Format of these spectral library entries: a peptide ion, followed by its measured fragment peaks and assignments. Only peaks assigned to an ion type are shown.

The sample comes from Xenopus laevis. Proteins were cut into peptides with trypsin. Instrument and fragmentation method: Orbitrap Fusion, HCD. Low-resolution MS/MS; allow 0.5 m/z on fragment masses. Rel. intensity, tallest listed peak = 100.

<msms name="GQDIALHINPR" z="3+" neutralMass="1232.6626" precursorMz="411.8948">
<productMz>157.1 318.7 636.3 499.2 175.1 375.3 386.2 169.0 820.4 500.3 272.1 300.1 749.4 284.1 821.4 831.3</productMz>
<abundance>100 74 50 50 47 27 24 23 23 21 19 18 13 13 10 2</abundance>
<ann>"y1-H2O" "y5 2+" "y5" "y4" "y1" "y6 2+" "y3" "b2-NH3" "y7" "y4 M+1" "y2" "b6 2+" "y6" "b3-NH3" "y7 M+1" "b8-NH3"</ann>
</msms>
Estimated probability: 99%